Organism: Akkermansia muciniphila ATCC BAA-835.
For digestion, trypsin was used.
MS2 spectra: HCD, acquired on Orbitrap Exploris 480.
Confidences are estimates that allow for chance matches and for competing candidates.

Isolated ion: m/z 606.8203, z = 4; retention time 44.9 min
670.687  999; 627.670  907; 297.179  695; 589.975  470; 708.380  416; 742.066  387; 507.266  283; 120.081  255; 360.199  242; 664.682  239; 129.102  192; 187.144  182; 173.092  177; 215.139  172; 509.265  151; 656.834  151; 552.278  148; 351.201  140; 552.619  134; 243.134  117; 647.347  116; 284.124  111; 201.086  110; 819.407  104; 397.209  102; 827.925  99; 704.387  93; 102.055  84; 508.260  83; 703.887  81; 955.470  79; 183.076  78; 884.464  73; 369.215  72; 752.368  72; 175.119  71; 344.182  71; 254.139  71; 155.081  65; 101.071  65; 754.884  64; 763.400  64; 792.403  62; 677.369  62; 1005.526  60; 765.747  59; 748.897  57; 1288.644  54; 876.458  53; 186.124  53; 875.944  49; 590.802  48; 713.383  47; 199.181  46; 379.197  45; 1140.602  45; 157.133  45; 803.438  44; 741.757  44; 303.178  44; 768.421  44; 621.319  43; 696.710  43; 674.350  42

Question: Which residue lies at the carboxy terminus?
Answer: R = arginine.

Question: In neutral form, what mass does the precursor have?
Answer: Mass (neutral) 2423.252 Da, computed as (m/z − 1.00728) × 4.

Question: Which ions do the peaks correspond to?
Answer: y1 +R 175.12; y4(2+) +VRY 297.18; y5 +D 708.38; y9(3+) 379.20; y12(2+) +SFR 763.40; y12(3+) 509.27; y13(2+) +E 827.93; y13(3+) 552.28; y14(2+) +L 884.46; y14(3+) 589.98; y15(3+) +L 627.67; y16(2+) +E 1005.53; y16(3+) 670.69; y18(3+) +TL 742.07; y19(3+) +A 765.75; b2 +EA 201.09; y12-NH3(2+) 754.88; y13-NH3(2+) 819.41; y14-NH3(2+) 875.94; b2-H2O 183.08; b3-H2O 284.12; b4-H2O 397.21; a1 102.06; a2 173.09; internal-TL-CO 187.14; internal-TL 215.14; internal-LE 243.13; internal-TLE 344.18; Imm-Q 101.07; Imm-F 120.08

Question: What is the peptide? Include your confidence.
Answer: EATLELLESFREQLGDVRYR
Confidence in the match: 99%
Runners-up: n/a
Likely also present: KYTDIMKTQALIQALTAGKYDAVFGGAR/5 at m/z 606.93, with y3 303.18; y4 360.20; y5 507.27; y7 677.37; b6 752.37; y8 792.40; y9 955.47